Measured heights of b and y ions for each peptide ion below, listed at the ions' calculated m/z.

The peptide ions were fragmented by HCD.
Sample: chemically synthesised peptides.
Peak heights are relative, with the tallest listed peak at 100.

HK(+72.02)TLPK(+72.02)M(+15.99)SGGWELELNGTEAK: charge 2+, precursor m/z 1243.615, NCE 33
338.182, 100% "b2" / 552.314, 39% "b4" / 439.230, 30% "b3" / 732.389, 18% "y7" / 505.262, 17% "y5" /
619.305, 16% "y6" / 218.150, 12% "y2" / 861.431, 11% "y8" / 1934.916, 9% "y17" / 974.515, 9% "y9" /
1103.558, 8% "y10" / 849.483, 7% "b6" / 1490.712, 6% "y14" / 147.113, 5% "y1" / 1403.680, 5% "y13" /
1346.659, 5% "y12" / 448.240, 5% "y4" / 967.962, 5% "y17²⁺" / 347.193, 4% "y3" / 1625.799, 4% "b13" /
996.518, 4% "b7" / 1197.593, 4% "b10" / 1512.715, 3% "b12" / 1754.842, 3% "b14" / 756.861, 3% "b12²⁺" /
1289.637, 3% "y11" / 1024.504, 3% "y18²⁺" / 1637.748, 2% "y15" / 1083.550, 2% "b8"

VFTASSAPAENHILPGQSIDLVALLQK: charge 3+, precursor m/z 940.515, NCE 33
1381.805, 100% "y13" / 247.144, 69% "b2" / 572.377, 45% "y5" / 348.192, 37% "b3" / 1494.889, 35% "y14" /
388.255, 34% "y3" / 501.340, 28% "y4" / 899.556, 25% "y8" / 147.113, 22% "y1" / 994.562, 21% "y18²⁺" /
275.171, 21% "y2" / 1099.672, 16% "y10" / 671.445, 14% "y6" / 663.328, 14% "b13²⁺" / 1078.607, 12% "y20²⁺" /
784.529, 11% "y7" / 664.330, 10% "b7"

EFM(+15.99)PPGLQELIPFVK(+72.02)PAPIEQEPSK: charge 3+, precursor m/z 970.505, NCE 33
1095.568, 100% "y10" / 927.478, 50% "y8" / 331.198, 24% "y3" / 147.113, 16% "y1" / 1295.684, 14% "y11" /
717.341, 13% "y6" / 1271.634, 12% "b11" / 464.243, 11% "y8²⁺" / 1045.466, 11% "b9" / 1638.874, 10% "y14" /
998.515, 10% "y9" / 1158.550, 9% "b10" / 788.365, 9% "b7" / 588.299, 9% "y5" / 424.154, 7% "b3" /
460.240, 7% "y4" / 916.423, 5% "b8" / 1394.753, 5% "y12" / 675.281, 4% "b6" / 830.425, 3% "y7" /
277.118, 3% "b2" / 648.346, 3% "y11²⁺" / 234.145, 3% "y2" / 548.288, 2% "y10²⁺" / 1225.637, 2% "b21²⁺" /
1061.575, 2% "y18²⁺" / 819.940, 1% "y14²⁺"

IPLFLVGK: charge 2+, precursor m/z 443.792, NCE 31
387.250, 100% "y7²⁺" / 563.355, 42% "y5" / 773.492, 40% "y7" / 211.144, 37% "b2" / 147.113, 35% "y1" /
676.439, 29% "y6" / 204.134, 20% "y2" / 471.297, 14% "b4" / 303.203, 12% "y3" / 416.287, 10% "y4" /
282.181, 4% "y5²⁺" / 324.228, 1% "b3" / 584.381, 1% "b5"

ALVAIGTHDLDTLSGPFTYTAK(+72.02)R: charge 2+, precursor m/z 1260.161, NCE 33
1199.605, 100% "y10" / 355.234, 80% "b4" / 1112.573, 76% "y9" / 284.197, 74% "b3" / 1413.737, 65% "y12" /
1528.764, 49% "y13" / 1641.848, 48% "y14" / 185.128, 48% "b2" / 175.119, 47% "y1" / 1756.875, 41% "y15" /
878.473, 40% "b9" / 1312.690, 35% "y11" / 1055.552, 35% "y8" / 1106.584, 27% "b11" / 1118.566, 25% "y20²⁺" /
547.320, 21% "y4" / 947.471, 20% "y16²⁺" / 710.383, 20% "y5" / 1083.047, 19% "y19²⁺" / 446.272, 18% "y3" /
1893.934, 17% "y16" / 468.318, 12% "b5"